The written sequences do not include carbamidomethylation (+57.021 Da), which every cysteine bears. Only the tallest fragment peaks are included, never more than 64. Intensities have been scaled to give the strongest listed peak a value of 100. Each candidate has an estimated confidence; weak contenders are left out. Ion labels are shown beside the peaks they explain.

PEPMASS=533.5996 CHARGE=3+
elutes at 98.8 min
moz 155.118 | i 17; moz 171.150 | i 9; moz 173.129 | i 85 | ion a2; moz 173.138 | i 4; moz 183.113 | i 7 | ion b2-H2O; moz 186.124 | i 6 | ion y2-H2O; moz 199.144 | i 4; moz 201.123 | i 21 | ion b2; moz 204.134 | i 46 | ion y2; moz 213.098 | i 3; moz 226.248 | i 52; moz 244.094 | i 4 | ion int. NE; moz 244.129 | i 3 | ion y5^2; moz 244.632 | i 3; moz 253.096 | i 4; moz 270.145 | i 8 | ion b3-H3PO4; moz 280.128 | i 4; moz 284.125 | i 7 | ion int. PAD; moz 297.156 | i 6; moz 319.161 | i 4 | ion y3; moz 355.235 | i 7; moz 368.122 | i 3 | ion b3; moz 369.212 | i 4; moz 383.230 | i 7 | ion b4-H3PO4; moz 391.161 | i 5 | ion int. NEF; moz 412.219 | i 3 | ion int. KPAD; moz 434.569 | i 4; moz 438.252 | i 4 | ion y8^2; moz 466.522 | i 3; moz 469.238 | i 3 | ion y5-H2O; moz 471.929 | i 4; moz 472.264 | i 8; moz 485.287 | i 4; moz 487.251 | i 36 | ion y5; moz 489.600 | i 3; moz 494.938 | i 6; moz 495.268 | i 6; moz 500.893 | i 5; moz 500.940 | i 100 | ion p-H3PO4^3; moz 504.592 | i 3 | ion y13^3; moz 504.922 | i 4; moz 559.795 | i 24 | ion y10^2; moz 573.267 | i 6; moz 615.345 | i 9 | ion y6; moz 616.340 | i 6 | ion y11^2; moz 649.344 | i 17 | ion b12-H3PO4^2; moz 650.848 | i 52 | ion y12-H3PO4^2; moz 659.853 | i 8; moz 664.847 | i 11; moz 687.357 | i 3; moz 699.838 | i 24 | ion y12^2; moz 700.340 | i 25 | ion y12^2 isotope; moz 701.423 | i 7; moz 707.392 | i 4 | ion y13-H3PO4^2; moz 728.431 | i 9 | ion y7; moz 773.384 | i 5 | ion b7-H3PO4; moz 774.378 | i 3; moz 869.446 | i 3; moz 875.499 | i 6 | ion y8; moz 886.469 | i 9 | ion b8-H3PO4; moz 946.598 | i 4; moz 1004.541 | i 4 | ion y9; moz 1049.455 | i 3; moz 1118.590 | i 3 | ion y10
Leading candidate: SLS(+79.97)INEFLKPADGK
Probability: 99%
Alternatives: none
Modifications: phosphorylation on S3
Calculated monoisotopic mass: 1597.7753 Da
Precursor error: +1.1 ppm
Order taken from the database: P10-A11, G13-K14

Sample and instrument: Species sampled: Arabidopsis thaliana. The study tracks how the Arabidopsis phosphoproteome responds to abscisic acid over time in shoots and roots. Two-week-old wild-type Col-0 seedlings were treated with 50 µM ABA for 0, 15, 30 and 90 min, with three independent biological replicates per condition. Conditions of this sample: strain: Col-0; genotype: wild type; material: shoot; treatment: abscisic acid (ABA); dose: 50 µM; time: 90 min; extract: phosphopeptide enrichment (HAMMOC). The protein sample was treated with trypsin for digestion. Measured on Q Exactive (HCD).